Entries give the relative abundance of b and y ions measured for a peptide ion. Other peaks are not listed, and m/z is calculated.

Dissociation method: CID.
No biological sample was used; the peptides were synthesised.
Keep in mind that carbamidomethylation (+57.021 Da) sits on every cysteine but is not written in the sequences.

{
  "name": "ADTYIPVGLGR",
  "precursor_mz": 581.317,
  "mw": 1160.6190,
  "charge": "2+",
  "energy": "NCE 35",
  "ms2": [[232.14, 6, "y2"], [288.12, 2, "b3"], [402.25, 4, "y4"], [451.18, 7, "b4"], [488.28, 8, "y9++"], [545.80, 15, "y10++"], [564.27, 63, "b5"], [598.37, 100, "y6"], [711.45, 16, "y7"], [760.39, 3, "b7"], [874.51, 4, "y8"], [930.49, 7, "b9"]]
}

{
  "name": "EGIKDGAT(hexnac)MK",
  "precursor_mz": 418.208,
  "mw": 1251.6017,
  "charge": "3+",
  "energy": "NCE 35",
  "ms2": [[139.58, 100, "y2++"], [187.07, 44, "b2"], [278.15, 7, "y2"], [291.64, 9, "y3++"], [300.16, 1, "b3"], [327.16, 28, "y4++"], [336.17, 2, "b7++"], [355.67, 2, "y5++"], [477.23, 17, "y7++"], [533.78, 12, "y8++"], [543.28, 1, "b5"], [553.76, 3, "b9++"], [562.29, 12, "y9++"], [582.28, 91, "y3"], [653.32, 12, "y4"]]
}

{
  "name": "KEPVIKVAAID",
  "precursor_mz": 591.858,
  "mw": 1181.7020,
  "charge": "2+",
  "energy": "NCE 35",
  "ms2": [[247.13, 5, "y2"], [258.14, 8, "b2"], [318.17, 1, "y3"], [355.20, 3, "b3"], [389.20, 2, "y4"], [433.28, 2, "b8++"], [454.27, 8, "b4"], [463.29, 25, "y9++"], [468.80, 4, "b9++"], [488.27, 1, "y5"], [525.34, 30, "b10++"], [527.81, 5, "y10++"], [567.35, 22, "b5"], [616.37, 9, "y6"], [695.45, 5, "b6"], [729.45, 10, "y7"], [794.51, 6, "b7"], [828.52, 4, "y8"], [865.55, 6, "b8"], [925.57, 100, "y9"], [936.59, 9, "b9"], [1054.61, 18, "y10"]]
}

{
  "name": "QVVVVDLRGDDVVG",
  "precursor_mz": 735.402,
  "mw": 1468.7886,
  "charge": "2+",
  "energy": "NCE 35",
  "ms2": [[228.13, 3, "b2"], [327.20, 5, "b3"], [389.20, 1, "y4"], [426.27, 5, "b4"], [522.77, 2, "y10++"], [525.34, 4, "b5"], [541.30, 2, "b10++"], [561.25, 5, "y6"], [572.30, 1, "y11++"], [598.82, 36, "b11++"], [621.84, 5, "y12++"], [640.37, 13, "b6"], [648.35, 100, "b12++"], [671.37, 3, "y13++"], [697.89, 43, "b13++"], [717.35, 21, "y7"], [753.45, 1, "b7"], [830.44, 8, "y8"], [909.55, 7, "b8"], [945.46, 18, "y9"], [1044.53, 18, "y10"], [1081.60, 3, "b10"], [1143.60, 15, "y11"], [1196.63, 5, "b11"], [1242.67, 13, "y12"], [1295.70, 9, "b12"]]
}

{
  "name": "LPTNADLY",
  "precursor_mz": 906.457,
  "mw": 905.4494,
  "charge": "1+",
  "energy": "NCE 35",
  "ms2": [[497.27, 6, "b5"], [595.27, 27, "y5"], [612.30, 21, "b6"], [725.38, 100, "b7"], [793.37, 4, "y7"]]
}

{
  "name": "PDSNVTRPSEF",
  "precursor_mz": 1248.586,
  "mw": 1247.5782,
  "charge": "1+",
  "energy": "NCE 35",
  "ms2": [[479.21, 2, "y4"], [513.23, 1, "b5"], [736.36, 1, "y6"], [770.38, 6, "b7"], [835.43, 1, "y7"], [949.47, 1, "y8"], [1036.51, 100, "y9"], [1083.51, 11, "b10"], [1151.53, 2, "y10"]]
}

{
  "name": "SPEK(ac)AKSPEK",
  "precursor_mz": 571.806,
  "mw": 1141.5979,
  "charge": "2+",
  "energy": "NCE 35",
  "ms2": [[185.09, 8, "b2"], [276.16, 19, "y2"], [314.13, 18, "b3"], [373.21, 38, "y3"], [385.71, 2, "b7++"], [415.24, 32, "y7++"], [460.24, 95, "y4"], [479.76, 59, "y8++"], [484.24, 34, "b4"], [498.75, 26, "b9++"], [528.29, 59, "y9++"], [555.28, 100, "b5"], [588.34, 33, "y5"], [659.37, 63, "y6"], [683.37, 46, "b6"], [770.40, 64, "b7"], [829.48, 52, "y7"], [867.46, 21, "b8"], [958.52, 17, "y8"], [996.50, 49, "b9"]]
}

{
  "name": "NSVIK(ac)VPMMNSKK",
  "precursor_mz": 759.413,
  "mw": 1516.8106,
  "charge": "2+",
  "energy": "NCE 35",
  "ms2": [[301.15, 13, "b3"], [414.23, 5, "b4"], [456.25, 1, "b8++"], [467.75, 1, "y8++"], [476.28, 4, "y4"], [552.80, 6, "y9++"], [578.80, 1, "b10++"], [584.34, 12, "b5"], [607.32, 3, "y5"], [609.34, 15, "y10++"], [658.88, 16, "y11++"], [683.41, 16, "b6"], [686.36, 4, "b12++"], [702.39, 3, "y12++"], [738.36, 2, "y6"], [835.42, 100, "y7"], [934.48, 36, "y8"], [1042.54, 1, "b9"], [1104.59, 35, "y9"], [1217.67, 20, "y10"], [1371.71, 1, "b12"]]
}

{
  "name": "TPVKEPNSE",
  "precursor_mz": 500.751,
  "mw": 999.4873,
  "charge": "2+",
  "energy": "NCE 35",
  "ms2": [[148.06, 2, "y1"], [199.11, 15, "b2"], [235.09, 14, "y2"], [298.18, 13, "b3"], [349.14, 1, "y3"], [383.71, 4, "b7++"], [401.70, 9, "y7++"], [426.27, 9, "b4"], [427.22, 16, "b8++"], [446.19, 14, "y4"], [450.23, 100, "y8++"], [555.31, 8, "b5"], [575.23, 7, "y5"], [703.33, 31, "y6"], [766.41, 16, "b7"], [802.39, 44, "y7"], [853.44, 8, "b8"], [899.45, 4, "y8"]]
}